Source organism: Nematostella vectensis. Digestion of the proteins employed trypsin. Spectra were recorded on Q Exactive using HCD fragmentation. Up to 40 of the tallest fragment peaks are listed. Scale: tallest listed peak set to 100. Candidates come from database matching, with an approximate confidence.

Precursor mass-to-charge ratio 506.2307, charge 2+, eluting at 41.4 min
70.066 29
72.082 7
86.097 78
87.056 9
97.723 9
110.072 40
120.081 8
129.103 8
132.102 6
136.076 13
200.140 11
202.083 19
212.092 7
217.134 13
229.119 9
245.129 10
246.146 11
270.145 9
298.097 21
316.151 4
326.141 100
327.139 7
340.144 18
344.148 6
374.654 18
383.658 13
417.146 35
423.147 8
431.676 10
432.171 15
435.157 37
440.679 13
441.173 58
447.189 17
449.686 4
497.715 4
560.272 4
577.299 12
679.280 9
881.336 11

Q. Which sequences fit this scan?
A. HC[Carbamidomethyl]HPFSNL
Confidence in the match: 0.95

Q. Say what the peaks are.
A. 86.10 (imm. L/I), 110.07 (imm. H), 435.16 (b3), 417.15 (b3-H2O), 70.07 (imm. P), 298.10 (b2), 202.08 (internal SN), 374.65 (b6-H2O(2+)), 340.14 (b5(2+)), 432.17 (b7-NH3(2+)), 440.68 (b7(2+)), 217.13 (internal PF-CO), 383.66 (b6(2+)), 577.30 (y5), 246.15 (y2), 245.13 (internal PF), 431.68 (b7-H2O(2+)), 679.28 (b5), 229.12 (y2-NH3), 87.06 (imm. N), 120.08 (imm. F), 132.10 (y1), 560.27 (y5-NH3), 316.15 (y3-NH3), 497.72 (parent-NH3(2+))

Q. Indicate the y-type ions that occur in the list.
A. y1, y2 and y5.